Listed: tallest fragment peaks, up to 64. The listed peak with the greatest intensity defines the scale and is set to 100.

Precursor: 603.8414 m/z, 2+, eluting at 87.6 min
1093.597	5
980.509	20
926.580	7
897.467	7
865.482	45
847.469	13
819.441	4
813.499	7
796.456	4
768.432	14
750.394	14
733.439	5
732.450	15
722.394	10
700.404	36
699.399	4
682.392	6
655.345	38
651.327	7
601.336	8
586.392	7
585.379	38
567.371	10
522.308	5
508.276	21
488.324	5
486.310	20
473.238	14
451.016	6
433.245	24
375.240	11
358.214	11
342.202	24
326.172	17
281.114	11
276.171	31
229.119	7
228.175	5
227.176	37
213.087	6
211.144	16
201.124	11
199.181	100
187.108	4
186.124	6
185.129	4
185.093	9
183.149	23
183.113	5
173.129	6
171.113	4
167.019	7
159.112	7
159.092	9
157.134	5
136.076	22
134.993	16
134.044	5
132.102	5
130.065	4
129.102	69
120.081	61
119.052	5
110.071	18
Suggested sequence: ILDPIFKVFD
Estimated confidence: 99%
Molecular formula: C60H91N11O15
Precursor mass error: -1.1 ppm
Intensity explained: 66%
Backbone bonds with an ion: 8 of 9
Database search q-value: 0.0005
Neutral mass: 1205.668 Da
Labelled peaks:
| m/z | ion |
|---|---|
| 199.181 | a2 |
| 120.081 | imm. F |
| 865.482 | y7 |
| 585.379 | int(PIFKV) |
| 655.345 | y5 |
| 227.176 | b2 |
| 276.171 | int(FK) |
| 433.245 | y7^2+ |
| 342.202 | b3 |
| 183.149 | int(PI-28) |
| 508.276 | y4 |
| 486.310 | int(PIFK) |
| 980.509 | y8 |
| 326.172 | int(LDP) |
| 211.144 | int(PI) |
| 732.450 | int(PIFKVF) |
| 768.432 | y6 |
| 473.238 | int(DPIF) |
| 847.469 | y7-18 |
| 375.240 | int(FKV) |
| 358.214 | int(PIF) |
| 201.124 | int(LD-28) |
| 281.114 | y2 |
| 185.093 | int(DP-28) |
| 229.119 | int(LD) |
| 926.580 | b8 |
| 213.087 | int(DP) |
| 134.044 | y1 |
| 488.324 | int(IFKV) |
| 522.308 | int(FKVF) |
| 1093.597 | y9 |

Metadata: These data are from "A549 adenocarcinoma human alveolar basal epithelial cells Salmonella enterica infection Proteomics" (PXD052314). The study's record names Escherichia coli and Homo sapiens. The sample: strain: A549; material: cells. These are peptides measured without any protease digest. Spectra were recorded on Orbitrap Exploris 480 using HCD fragmentation.